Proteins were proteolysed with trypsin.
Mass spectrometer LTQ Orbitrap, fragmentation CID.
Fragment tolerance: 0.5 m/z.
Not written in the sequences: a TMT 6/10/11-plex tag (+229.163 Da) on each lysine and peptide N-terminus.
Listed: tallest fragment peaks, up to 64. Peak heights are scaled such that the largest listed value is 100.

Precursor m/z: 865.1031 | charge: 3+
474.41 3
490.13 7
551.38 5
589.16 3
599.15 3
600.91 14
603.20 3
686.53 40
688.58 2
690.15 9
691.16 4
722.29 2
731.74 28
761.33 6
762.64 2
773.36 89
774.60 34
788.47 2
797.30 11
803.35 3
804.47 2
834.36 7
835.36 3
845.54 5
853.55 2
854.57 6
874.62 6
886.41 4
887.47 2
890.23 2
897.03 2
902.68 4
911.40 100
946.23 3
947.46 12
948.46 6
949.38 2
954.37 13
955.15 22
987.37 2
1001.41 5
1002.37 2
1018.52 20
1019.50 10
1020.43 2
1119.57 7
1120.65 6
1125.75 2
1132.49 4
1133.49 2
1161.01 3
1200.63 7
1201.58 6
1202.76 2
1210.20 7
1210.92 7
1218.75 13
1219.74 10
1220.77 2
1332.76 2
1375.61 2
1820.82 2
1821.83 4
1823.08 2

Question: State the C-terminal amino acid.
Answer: It is arginine (R).

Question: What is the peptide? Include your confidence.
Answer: AYQELLATVNEMDISPDEAVR - 99%

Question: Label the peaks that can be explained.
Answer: y5 = 589.16 | b9-H2O^2+ = 600.91 | y6 = 686.53 | b11^2+ = 731.74 | y7 = 773.36 | b12^2+ = 797.30 | b5 = 834.36 | b5 isotope = 835.36 | b13-H2O^2+ = 845.54 | b13^2+ = 854.57 | y8 = 886.41 | y8 isotope = 887.47 | b14^2+ = 911.40 | b6 = 947.46 | b6 isotope = 948.46 | b15^2+ = 954.37 | b7 = 1018.52 | b7 isotope = 1019.50 | b8 = 1119.57 | b8 isotope = 1120.65 | y10 = 1132.49 | y10 isotope = 1133.49 | b9-H2O = 1200.63 | b20^2+ = 1210.20 | b9 = 1218.75 | b9 isotope = 1219.74 | b10 = 1332.76 | y12 = 1375.61 | b14 = 1820.82

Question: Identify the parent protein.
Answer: Protein timeless homolog (TIMELESS, Q9UNS1), residues 442 to 462.